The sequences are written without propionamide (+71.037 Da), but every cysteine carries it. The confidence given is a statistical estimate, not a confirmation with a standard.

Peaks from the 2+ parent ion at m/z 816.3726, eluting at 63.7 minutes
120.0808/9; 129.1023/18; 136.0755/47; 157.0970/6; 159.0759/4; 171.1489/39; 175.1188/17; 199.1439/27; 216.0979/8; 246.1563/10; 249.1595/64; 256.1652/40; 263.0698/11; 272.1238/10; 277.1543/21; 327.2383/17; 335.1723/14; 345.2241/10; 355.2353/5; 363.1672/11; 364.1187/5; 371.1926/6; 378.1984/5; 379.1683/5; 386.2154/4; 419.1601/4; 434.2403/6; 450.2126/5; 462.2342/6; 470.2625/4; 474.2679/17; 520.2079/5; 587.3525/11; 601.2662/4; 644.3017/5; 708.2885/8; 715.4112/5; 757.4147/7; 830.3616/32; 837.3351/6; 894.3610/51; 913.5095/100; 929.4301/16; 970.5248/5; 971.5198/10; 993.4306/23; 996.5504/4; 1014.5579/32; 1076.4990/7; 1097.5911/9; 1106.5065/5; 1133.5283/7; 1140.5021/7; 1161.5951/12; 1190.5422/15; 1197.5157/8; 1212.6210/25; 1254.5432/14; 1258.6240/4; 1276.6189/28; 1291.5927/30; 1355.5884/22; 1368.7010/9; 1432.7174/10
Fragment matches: 120.0808 imm(F) | 136.0755 imm(Y) | 175.1188 y(1) | 216.0979 internal TGG | 249.1595 a(2) | 277.1543 b(2) | 363.1672 internal TGGF | 378.1984 b(3) | 386.2154 y(4)-CH4SO | 450.2126 y(4) | 644.3017 y(6)-CH4SO | 708.2885 y(6) | 830.3616 y(8)-CH4SO | 837.3351 y(7) | 894.3610 y(8) | 929.4301 y(9)-CH4SO | 993.4306 y(9) | 1076.4990 y(10)-CH4SO | 1133.5283 y(11)-CH4SO | 1140.5021 y(10) | 1190.5422 y(12)-CH4SO | 1197.5157 y(11) | 1254.5432 y(12) | 1291.5927 y(13)-CH4SO | 1355.5884 y(13)
Peptide call: YITGGFVGEEEAGM(+15.99)R - almost certain, 99%
Modifications: oxidation on M14
Formula: C70H106N18O25S
Calculated monoisotopic mass: 1630.7297 Da
From protein: protochlorophyllide reductase (PANT1444_LOCUS15645, A0A7S0HVC1)
Location: 290-304
Order taken from the database: Y1-I2, A12-M14
Likely interfering peptide: VVGVDM(+15.99)TPTQIEVAR (2+), giving 199.1439 b(2) | 246.1563 y(2) | 256.1652 b(3) | 345.2241 y(3) | 355.2353 b(4) | 470.2625 b(5) | 474.2679 y(4) | 587.3525 y(5) | 715.4112 y(6) | 913.5095 y(8) | 1014.5579 y(9) | 1161.5951 y(10) | 1276.6189 y(11) | 1432.7174 y(13)

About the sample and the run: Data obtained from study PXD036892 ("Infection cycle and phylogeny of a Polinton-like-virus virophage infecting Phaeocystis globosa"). The sample: method: Q Exactive HF. Cleaved with trypsin. How were the ions fragmented? By HCD.